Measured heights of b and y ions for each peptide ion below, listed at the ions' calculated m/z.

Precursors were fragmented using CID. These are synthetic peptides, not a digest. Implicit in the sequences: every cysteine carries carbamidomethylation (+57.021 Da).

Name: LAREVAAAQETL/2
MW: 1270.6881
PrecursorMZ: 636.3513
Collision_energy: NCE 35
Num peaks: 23
233.150 9 y(2)
341.230 5 b(3)
362.192 7 y(3)
391.730 1 b(8)++
455.759 12 b(9)++
470.272 6 b(4)
490.251 23 y(4)
520.280 28 b(10)++
544.291 5 y(10)++
561.288 43 y(5)
569.341 29 b(5)
570.804 100 b(11)++
579.809 1 y(11)++
640.378 28 b(6)
703.362 15 y(7)
711.415 60 b(7)
782.452 71 b(8)
802.430 2 y(8)
910.510 44 b(9)
931.473 2 y(9)
1039.553 35 b(10)
1087.574 1 y(10)
1140.601 1 b(11)

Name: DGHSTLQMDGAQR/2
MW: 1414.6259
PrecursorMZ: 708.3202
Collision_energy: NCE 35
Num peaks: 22
303.178 4 y(2)
310.115 21 b(3)
374.215 2 y(3)
397.147 13 b(4)
431.236 62 y(4)
498.194 10 b(5)
546.263 27 y(5)
557.235 1 b(11)++
611.278 25 b(6)
622.296 100 y(11)++
650.807 36 y(12)++
677.304 44 y(6)
739.337 20 b(7)
805.362 66 y(7)
870.377 19 b(8)
918.446 47 y(8)
985.404 39 b(9)
1019.494 52 y(9)
1042.426 3 b(10)
1106.526 75 y(10)
1113.463 6 b(11)
1241.521 7 b(12)

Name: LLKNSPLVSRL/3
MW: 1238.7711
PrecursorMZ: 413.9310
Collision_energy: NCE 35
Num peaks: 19
227.175 12 b(2)
237.655 13 y(4)++
288.203 3 y(2)
327.203 18 b(6)++
342.724 19 y(6)++
375.235 85 y(3)
383.745 35 b(7)++
386.240 1 y(7)++
433.279 14 b(8)++
474.303 100 y(4)
476.795 3 b(9)++
507.309 51 y(9)++
554.846 4 b(10)++
556.345 7 b(5)
563.851 17 y(10)++
587.388 12 y(5)
653.398 4 b(6)
684.440 1 y(6)
766.482 10 b(7)